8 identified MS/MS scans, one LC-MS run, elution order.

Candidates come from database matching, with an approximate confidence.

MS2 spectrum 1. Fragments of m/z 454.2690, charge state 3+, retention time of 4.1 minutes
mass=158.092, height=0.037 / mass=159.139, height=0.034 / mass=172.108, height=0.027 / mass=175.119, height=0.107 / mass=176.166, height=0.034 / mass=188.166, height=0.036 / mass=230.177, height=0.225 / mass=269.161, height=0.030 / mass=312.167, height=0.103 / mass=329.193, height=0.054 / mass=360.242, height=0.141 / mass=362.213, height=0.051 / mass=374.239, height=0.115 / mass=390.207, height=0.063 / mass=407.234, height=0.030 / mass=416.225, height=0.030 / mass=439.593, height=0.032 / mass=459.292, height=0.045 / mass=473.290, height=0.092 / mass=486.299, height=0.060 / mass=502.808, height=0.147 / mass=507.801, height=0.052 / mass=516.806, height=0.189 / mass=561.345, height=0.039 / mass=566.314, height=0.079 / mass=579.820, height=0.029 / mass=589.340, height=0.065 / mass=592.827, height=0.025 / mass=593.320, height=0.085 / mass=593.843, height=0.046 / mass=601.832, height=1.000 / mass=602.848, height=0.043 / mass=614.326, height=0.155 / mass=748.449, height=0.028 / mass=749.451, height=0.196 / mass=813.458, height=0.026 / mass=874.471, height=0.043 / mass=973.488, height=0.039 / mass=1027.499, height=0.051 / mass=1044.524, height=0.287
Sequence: (+229.16)-C(+57.02)K(+229.16)PTSPGR 0.98
Modified residues: a TMT 6/10/11-plex tag on the N-terminus, carbamidomethylation on C1 and a TMT 6/10/11-plex tag on K2
Mass error: +11.2 ppm
Bonds covered: 5 of 7
Neutral mass: 1359.785 Da
Assignments:
y1	175.119
y3	329.193
y4	416.225
y6	614.326
y7++	486.299
b1	390.207
b2++	374.239
b4++	473.290
b5++	516.806
b7++	593.843
y1-NH3	158.092
y3-NH3	312.167
b5-H2O++	507.801
a1	362.213

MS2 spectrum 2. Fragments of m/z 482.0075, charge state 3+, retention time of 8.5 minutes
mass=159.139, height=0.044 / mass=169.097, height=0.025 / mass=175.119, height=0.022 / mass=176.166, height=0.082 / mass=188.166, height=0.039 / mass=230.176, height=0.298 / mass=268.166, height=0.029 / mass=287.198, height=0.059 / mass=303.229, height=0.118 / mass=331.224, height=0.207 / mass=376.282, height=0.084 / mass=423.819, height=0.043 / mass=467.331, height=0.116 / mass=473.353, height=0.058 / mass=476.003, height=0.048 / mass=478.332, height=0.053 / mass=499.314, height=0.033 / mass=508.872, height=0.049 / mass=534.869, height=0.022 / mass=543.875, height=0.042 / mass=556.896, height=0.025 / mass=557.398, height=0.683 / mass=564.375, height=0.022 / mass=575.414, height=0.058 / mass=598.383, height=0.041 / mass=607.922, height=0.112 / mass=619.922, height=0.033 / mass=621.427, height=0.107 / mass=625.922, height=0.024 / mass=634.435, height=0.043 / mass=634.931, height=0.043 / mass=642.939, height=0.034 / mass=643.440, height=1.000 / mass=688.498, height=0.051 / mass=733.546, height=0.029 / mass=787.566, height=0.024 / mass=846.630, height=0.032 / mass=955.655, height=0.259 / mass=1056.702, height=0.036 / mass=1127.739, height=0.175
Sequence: (+229.16)-TPAVIK(+229.16)K(+229.16) 0.99
Modified residues: a TMT 6/10/11-plex tag on the N-terminus, a TMT 6/10/11-plex tag on K6 and a TMT 6/10/11-plex tag on K7
Mass error: +14.8 ppm
Bonds covered: 6 of 6
Neutral mass: 1443.001 Da
Assignments:
y1	376.282
y2	733.546
y3	846.630
y3++	423.819
y4++	473.353
y5++	508.872
y6++	557.398
b1	331.224
b3	499.314
b4	598.383
b6++	534.869
a1	303.229
prec-H2O+++	476.003

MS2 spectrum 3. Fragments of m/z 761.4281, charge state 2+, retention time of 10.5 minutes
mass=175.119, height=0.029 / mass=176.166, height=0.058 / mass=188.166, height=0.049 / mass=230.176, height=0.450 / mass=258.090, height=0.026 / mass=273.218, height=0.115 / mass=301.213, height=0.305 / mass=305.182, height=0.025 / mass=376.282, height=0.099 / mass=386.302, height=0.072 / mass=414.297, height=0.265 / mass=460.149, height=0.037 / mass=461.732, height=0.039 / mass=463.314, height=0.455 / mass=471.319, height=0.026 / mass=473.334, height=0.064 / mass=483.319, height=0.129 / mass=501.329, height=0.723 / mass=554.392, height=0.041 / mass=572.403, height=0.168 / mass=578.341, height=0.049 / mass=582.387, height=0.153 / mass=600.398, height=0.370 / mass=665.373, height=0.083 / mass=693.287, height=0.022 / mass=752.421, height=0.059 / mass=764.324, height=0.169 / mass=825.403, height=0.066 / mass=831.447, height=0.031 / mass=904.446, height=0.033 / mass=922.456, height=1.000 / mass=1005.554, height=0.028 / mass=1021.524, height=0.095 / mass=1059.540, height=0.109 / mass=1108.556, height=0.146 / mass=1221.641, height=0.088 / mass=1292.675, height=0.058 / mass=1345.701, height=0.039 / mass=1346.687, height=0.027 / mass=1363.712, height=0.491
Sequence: (+229.16)-ALSVPC(+57.02)SDSK(+229.16) 0.99
Modified residues: a TMT 6/10/11-plex tag on the N-terminus, carbamidomethylation on C6 and a TMT 6/10/11-plex tag on K10
Mass error: +9.3 ppm
Bonds covered: 9 of 9
Neutral mass: 1520.842 Da
Assignments:
y1	376.282
y2	463.314
y3	578.341
y4	665.373
y5	825.403
y6	922.456
y6++	461.732
y7	1021.524
y8	1108.556
y9	1221.641
b1	301.213
b2	414.297
b3	501.329
b4	600.398
b8	1059.540
y6-H2O	904.446
b3-H2O	483.319
b4-H2O	582.387
a1	273.218
a2	386.302
a3	473.334
a4	572.403
prec-H2O++	752.421

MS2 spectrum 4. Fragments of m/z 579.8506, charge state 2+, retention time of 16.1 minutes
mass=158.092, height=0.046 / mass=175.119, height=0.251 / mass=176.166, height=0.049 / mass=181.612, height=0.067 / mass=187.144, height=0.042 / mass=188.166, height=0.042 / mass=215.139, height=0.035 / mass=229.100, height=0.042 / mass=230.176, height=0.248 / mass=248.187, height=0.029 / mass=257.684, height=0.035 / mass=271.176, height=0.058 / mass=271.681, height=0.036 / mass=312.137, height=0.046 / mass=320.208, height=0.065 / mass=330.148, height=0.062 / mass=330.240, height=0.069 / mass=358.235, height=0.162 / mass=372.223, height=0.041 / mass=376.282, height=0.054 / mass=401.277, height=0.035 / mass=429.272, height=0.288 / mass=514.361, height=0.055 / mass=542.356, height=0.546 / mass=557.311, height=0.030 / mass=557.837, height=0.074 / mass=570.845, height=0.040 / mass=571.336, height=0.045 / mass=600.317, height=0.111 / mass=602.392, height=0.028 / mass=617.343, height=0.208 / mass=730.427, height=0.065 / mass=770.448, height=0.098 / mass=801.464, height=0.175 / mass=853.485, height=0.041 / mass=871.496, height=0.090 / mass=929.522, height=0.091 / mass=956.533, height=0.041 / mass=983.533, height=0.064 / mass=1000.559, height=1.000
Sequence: (+229.16)-QAIPMTLR 0.99
Modified residues: a TMT 6/10/11-plex tag on the N-terminus
Mass error: +6.3 ppm
Bonds covered: 6 of 7
Neutral mass: 1157.687 Da
Assignments:
y1	175.119
y5	617.343
y6	730.427
y7	801.464
b1	358.235
b2	429.272
b3	542.356
b5	770.448
b6	871.496
y1-NH3	158.092
y2-NH3	271.176
y3-NH3	372.223
y5-NH3	600.317
b6-H2O	853.485
a1	330.240
a2	401.277
a3	514.361
prec-H2O++	570.845
prec-NH3++	571.336
int(TL-CO)	187.144
int(TL)	215.139
int(PM)	229.100
int(PMT-H2O)	312.137
int(PMT)	330.148

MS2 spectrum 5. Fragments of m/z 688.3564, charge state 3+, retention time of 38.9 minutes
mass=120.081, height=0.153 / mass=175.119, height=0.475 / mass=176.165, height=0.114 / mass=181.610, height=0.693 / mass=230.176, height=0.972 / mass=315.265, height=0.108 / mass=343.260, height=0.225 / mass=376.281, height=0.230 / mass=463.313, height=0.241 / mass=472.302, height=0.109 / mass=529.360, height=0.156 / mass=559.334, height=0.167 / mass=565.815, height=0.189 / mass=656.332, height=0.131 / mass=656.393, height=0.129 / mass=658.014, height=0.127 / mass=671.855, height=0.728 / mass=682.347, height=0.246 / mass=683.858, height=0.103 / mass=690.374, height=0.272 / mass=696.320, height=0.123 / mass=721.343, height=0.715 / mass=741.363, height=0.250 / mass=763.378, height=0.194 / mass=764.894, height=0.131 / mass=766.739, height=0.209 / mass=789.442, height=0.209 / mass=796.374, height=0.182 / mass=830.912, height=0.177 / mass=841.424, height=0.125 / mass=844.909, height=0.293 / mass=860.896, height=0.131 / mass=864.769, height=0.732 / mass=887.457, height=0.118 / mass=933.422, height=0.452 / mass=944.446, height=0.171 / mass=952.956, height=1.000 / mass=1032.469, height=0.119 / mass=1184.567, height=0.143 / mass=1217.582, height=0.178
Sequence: (+229.16)-IESMVANRPDWC(+57.02)ISR 0.99
Modified residues: a TMT 6/10/11-plex tag on the N-terminus and carbamidomethylation on C12
Mass error: +8.8 ppm
Bonds covered: 10 of 14
Neutral mass: 2062.047 Da
Assignments:
y1	175.119
y5	721.343
y7	933.422
y13++	796.374
y14++	860.896
b1	343.260
b2	472.302
b3	559.334
b4	690.374
b5	789.442
b8++	565.815
b10++	671.855
b11++	764.894
b12++	844.909
a1	315.265
prec-H2O+++	682.347

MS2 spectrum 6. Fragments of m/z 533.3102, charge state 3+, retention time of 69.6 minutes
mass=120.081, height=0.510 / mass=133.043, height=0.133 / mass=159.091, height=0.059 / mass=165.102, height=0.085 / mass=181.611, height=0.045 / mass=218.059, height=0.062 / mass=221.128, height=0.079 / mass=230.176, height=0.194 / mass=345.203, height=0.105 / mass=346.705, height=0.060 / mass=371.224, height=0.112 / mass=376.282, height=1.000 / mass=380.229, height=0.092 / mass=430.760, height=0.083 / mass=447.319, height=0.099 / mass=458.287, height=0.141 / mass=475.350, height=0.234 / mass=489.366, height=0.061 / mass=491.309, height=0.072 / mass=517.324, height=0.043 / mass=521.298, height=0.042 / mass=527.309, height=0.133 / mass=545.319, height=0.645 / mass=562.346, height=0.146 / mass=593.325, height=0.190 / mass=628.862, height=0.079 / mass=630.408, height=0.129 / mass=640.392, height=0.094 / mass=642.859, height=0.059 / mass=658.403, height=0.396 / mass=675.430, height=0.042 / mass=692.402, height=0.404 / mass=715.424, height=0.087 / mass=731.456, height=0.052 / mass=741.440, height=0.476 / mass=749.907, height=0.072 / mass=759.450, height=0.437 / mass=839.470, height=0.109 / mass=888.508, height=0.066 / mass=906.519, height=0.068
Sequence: (+229.16)-DLSITFC(+57.02)GVK(+229.16) 0.99
Modified residues: a TMT 6/10/11-plex tag on the N-terminus, carbamidomethylation on C7 and a TMT 6/10/11-plex tag on K10
Mass error: +8.5 ppm
Bonds covered: 8 of 9
Neutral mass: 1596.909 Da
Assignments:
y1	376.282
y2	475.350
y4	692.402
y4++	346.705
y5	839.470
y7++	527.309
b1	345.203
b2	458.287
b3	545.319
b4	658.403
b5	759.450
b6	906.519
b4-H2O	640.392
b5-H2O	741.440
b6-H2O	888.508
a3	517.324
a4	630.408
a5	731.456
immonium F	120.081
immonium C(cam)	133.043

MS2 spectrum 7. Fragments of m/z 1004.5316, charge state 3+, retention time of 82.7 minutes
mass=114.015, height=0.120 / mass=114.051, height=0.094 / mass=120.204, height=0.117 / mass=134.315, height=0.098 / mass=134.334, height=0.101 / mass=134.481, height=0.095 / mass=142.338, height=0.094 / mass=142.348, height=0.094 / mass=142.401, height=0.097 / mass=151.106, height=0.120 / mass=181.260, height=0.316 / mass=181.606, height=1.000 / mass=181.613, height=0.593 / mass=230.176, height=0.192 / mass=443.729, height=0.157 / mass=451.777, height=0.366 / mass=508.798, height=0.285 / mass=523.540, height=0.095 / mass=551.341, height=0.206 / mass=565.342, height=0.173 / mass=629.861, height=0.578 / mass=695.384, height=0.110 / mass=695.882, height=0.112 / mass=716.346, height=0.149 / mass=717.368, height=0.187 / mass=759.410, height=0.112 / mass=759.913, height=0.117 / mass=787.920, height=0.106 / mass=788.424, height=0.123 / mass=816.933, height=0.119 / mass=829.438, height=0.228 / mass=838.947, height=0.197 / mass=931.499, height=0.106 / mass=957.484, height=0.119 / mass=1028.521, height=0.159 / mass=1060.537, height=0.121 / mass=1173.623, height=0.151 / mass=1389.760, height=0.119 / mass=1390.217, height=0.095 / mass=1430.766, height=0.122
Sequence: (+229.16)-AK(+229.16)EDNIEMQGTVLETLPNTM(+15.99)FR 0.90
Modified residues: a TMT 6/10/11-plex tag on the N-terminus, a TMT 6/10/11-plex tag on K2 and oxidation on M20
Mass error: +7.3 ppm
Bonds covered: 7 of 21
Neutral mass: 3010.573 Da
Assignments:
b4++	451.777
b5++	508.798
b6++	565.342
b7++	629.861
b8	1389.760
b8++	695.384
b9++	759.410
b10++	787.920
b11-H2O++	829.438
b8++ isotope	695.882
b9++ isotope	759.913
b10++ isotope	788.424

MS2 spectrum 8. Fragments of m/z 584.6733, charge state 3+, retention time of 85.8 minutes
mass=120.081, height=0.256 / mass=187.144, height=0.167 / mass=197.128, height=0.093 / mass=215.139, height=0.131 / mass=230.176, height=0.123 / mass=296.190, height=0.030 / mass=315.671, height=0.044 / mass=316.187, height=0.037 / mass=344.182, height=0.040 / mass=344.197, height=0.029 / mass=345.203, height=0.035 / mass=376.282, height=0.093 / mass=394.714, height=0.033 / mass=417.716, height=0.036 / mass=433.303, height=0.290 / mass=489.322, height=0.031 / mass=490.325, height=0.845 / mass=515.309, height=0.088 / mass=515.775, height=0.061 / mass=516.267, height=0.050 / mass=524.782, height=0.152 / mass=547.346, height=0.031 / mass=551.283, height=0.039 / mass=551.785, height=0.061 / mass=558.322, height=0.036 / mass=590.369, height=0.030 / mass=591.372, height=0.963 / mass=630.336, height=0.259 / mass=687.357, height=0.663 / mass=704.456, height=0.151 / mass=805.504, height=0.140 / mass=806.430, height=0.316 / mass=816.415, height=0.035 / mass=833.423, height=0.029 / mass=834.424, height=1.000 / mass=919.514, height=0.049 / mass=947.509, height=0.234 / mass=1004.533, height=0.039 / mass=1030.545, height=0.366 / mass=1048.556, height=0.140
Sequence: (+229.16)-DGLDGFITITGGK(+229.16) 0.99
Modified residues: a TMT 6/10/11-plex tag on the N-terminus and a TMT 6/10/11-plex tag on K13
Mass error: +6.3 ppm
Bonds covered: 11 of 12
Neutral mass: 1750.998 Da
Assignments:
y1	376.282
y2	433.303
y3	490.325
y4	591.372
y4++	296.190
y5	704.456
y6	805.504
b1	345.203
b3	515.309
b4	630.336
b5	687.357
b6	834.424
b7	947.509
b8	1048.556
b6-H2O	816.415
b8-H2O	1030.545
a6	806.430
a7	919.514
int(IT-CO)	187.144
int(IT-H2O)	197.128
int(IT)	215.139
immonium F	120.081

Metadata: The sample comes from Escherichia coli. Experimental condition: strain: DH5-alpha; material: cell lysate digest; medium: LB broth. Digestion protease: trypsin. Run on Orbitrap Fusion, fragmented with HCD.